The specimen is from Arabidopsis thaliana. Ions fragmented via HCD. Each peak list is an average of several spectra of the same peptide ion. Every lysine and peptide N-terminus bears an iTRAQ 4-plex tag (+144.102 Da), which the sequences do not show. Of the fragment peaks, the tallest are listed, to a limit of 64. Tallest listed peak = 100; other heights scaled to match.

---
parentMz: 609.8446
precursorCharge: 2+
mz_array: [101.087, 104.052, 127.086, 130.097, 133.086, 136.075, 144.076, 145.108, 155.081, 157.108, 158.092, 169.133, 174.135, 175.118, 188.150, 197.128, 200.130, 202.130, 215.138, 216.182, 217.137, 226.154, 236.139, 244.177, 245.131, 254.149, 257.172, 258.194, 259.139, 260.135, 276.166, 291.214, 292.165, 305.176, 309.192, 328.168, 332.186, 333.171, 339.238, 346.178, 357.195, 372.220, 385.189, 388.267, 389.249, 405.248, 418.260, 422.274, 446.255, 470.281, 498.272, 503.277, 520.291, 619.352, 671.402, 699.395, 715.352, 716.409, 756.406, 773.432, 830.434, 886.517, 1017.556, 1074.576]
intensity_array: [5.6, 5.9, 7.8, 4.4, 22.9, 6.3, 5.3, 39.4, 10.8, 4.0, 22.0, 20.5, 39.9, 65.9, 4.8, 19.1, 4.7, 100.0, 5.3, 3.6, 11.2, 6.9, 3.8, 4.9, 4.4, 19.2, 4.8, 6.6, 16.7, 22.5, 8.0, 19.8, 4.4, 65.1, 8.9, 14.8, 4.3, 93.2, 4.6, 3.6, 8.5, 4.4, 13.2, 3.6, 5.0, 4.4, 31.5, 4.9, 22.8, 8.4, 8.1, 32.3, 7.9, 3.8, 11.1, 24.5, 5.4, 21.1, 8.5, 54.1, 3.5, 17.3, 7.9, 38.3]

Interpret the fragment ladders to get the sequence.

The precursor ion at m/z 609.8446 carries charge 2+, so its neutral mass is 1217.675 Da.

y ions: C-terminus first, starting mass water plus a proton (19.018):
y1 175.118: +156.100 = R
y2 276.166: +101.048 = T
y3 389.249: +113.083 = L/I
y4 520.291: +131.042 = M
y5 619.352: +99.061 = V
y6 716.409: +97.057 = P
y7 773.432: +57.023 = G
y8 886.517: +113.085 = L/I
y9 1017.556: +131.039 = M
The whole peptide (MH+) lies 201.13 above the last y ion, matching G with the terminal +144.10

Here is the b series, read from the N-terminus and starting from a proton (1.007):
b1 202.130: +201.123 = G with the terminal +144.10
b2 333.171: +131.041 = M
b3 446.255: +113.084 = L/I
b4 503.277: +57.022 = G
b6 699.395: +196.118 = a mass that would fit P + V
b7 830.434: +131.039 = M
Beyond the last b ion, up to the whole peptide (MH+, less water): 370.24 = a gap that this step does not resolve

The peptide that matches is GMIGPVMITR, with a calculated mass of 1217.675 Da. The mass differences alone cannot distinguish L from I.

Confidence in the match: secure, 99%
What each peak is: [(175.118, "y1"), (276.166, "y2"), (389.249, "y3"), (520.291, "y4"), (619.352, "y5"), (716.409, "y6"), (773.432, "y7"), (886.517, "y8"), (1017.556, "y9"), (202.130, "b1"), (333.171, "b2"), (446.255, "b3"), (503.277, "b4"), (699.395, "b6"), (830.434, "b7"), (157.108, "y1-H2O"), (158.092, "y1-NH3"), (259.139, "y2-NH3"), (372.220, "y3-NH3"), (756.406, "y7-NH3"), (174.135, "a1"), (305.176, "a2"), (418.260, "a3"), (671.402, "a6"), (127.086, "internal GP-CO"), (155.081, "internal GP"), (169.133, "internal PV-CO"), (197.128, "internal PV"), (215.138, "internal IT"), (217.137, "internal MI-CO"), (245.131, "internal MI"), (254.149, "internal GPV"), (328.168, "internal PVM"), (346.178, "internal MIT"), (385.189, "internal GPVM"), (104.052, "M immonium"), (145.108, "cleaved tag")]